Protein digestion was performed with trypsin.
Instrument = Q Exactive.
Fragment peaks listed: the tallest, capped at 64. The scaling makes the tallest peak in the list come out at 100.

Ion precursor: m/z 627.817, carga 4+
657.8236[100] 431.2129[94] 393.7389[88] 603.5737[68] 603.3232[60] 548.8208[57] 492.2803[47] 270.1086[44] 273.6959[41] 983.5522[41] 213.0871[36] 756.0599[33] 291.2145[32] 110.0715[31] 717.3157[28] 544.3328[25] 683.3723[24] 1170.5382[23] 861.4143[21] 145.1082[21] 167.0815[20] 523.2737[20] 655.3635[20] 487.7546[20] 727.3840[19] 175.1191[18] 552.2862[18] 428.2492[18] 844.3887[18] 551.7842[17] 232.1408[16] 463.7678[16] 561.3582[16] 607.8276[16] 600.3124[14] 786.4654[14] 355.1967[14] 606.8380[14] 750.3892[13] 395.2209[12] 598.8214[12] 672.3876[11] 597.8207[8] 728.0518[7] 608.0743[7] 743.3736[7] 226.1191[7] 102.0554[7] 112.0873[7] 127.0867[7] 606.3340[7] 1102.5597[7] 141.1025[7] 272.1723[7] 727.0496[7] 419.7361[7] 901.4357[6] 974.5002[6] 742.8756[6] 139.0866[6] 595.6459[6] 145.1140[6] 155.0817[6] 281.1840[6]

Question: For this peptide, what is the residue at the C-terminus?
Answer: Lysine [K].

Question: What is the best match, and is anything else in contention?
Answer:
1) [iTRAQ4plex]-SAASREDLAGPDIGAS[Phospho]PQGGRK[iTRAQ4plex] | 99%

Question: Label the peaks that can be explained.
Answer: 657.82 [b12++]; 431.21 [b7++]; 393.74 [y6++]; 603.57 [parent-H3PO4++++ isotope]; 603.32 [parent-H3PO4++++]; 548.82 [y10-H3PO4++]; 492.28 [y9-H3PO4++]; 270.11 [int. GPD]; 983.55 [y9-H3PO4]; 213.09 [int. PD]; 291.21 [y1]; 544.33 [y4-NH3]; 683.37 [y13-H3PO4++]; 861.41 [b7]; 145.11 [whole tag]; 523.27 [b9++]; 487.75 [b8++]; 552.29 [b10++ isotope]; 428.25 [y7-H3PO4++]; 844.39 [b7-NH3]; 551.78 [b10++]; 232.14 [b1]; 463.77 [y8-H3PO4++]; 561.36 [y4]; 600.31 [b11++]; 786.47 [y6]; 672.39 [y5-NH3]; 743.37 [b14++ isotope]; 226.12 [int. PQ]; 102.06 [Imm-E]; 112.09 [Imm-R-NH3]; 127.09 [int. GP-CO]; 606.33 [y11-H3PO4++]; 1102.56 [b10]; 974.50 [b8]; 742.88 [b14++]; 155.08 [int. GP]; 281.18 [y4++]

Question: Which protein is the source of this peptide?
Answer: Ras-specific guanine nucleotide-releasing factor RalGPS2 (Ralgps2, Q9ERD6), residues 293 to 314.